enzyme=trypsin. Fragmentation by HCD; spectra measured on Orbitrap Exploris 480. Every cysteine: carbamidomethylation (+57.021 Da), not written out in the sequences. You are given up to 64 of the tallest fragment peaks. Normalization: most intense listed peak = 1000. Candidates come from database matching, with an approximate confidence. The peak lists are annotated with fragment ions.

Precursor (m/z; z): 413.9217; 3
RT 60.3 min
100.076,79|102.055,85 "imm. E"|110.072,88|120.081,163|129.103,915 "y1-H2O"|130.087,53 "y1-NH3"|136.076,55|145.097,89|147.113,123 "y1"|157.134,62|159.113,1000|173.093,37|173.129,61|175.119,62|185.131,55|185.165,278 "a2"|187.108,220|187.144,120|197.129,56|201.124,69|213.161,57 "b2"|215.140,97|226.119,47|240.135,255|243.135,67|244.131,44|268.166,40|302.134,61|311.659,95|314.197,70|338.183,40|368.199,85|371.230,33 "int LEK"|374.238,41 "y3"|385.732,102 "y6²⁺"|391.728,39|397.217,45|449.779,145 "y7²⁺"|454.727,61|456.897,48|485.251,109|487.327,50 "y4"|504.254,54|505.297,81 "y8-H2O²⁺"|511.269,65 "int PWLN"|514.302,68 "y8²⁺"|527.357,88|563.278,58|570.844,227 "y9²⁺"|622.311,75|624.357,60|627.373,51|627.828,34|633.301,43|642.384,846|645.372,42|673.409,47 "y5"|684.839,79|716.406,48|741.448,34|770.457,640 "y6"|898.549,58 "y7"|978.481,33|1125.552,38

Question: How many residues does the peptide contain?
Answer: Number of residues: 10.

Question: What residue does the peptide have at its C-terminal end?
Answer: That is lysine (K).

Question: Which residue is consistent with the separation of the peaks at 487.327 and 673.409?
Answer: The peaks are 186.082 apart, matching tryptophan (W) with residue mass 186.079.

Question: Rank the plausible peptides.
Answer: VLEKPWLNIK
Reliability: almost certain
Probable co-eluting peptide: ATIDKFQDIHFYR/4 at m/z 414.22, with b2 173.093, y1 175.119, y2 338.183, y3 485.251, y4 622.311, y7 978.481, y8 1125.552